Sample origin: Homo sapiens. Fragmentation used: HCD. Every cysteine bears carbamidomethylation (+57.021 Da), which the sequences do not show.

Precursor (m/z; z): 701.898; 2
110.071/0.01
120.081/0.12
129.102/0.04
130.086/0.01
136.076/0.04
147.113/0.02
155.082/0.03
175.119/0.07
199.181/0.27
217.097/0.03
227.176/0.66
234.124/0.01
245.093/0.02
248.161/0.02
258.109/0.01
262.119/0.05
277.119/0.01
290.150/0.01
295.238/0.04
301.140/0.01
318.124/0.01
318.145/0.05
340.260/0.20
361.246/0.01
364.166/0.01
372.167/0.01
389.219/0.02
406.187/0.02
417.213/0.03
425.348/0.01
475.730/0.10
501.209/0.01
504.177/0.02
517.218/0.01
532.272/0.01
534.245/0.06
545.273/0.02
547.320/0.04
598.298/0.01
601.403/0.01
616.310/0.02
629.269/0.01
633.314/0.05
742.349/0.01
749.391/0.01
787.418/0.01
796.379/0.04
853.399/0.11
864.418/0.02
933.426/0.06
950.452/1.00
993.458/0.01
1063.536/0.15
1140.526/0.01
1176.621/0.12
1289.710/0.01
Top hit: ILILPGYVQACR
Confidence in the match: very high
Modifications: only the fixed ones | Monoisotopic mass: 1401.7802 Da | Share of listed intensity explained: 82% | Cleavages seen: 10 of 11 | Protein: Claudin-11 (CLDN11, O75508) | Position in protein: 71-82 | Order taken from the database: A10-C11
Peaks accounted for: y8 (950.452), b2 (227.176), a2 (199.181), b3 (340.260), y9 (1063.536), y10 (1176.621), y7 (853.399), y8 2+ (475.730), y1 (175.119), y8-NH3 (933.426), y4 (534.245), y5 (633.314), internal PGY (318.145), y6 (796.379), Y immonium (136.076), internal PG (155.082), internal PGYV (417.213), y3 (406.187), internal PGYVQ (545.273), internal PGYVQA (616.310), y9 2+ (532.272), y4-NH3 (517.218), y2-NH3 (318.124), y11 (1289.710)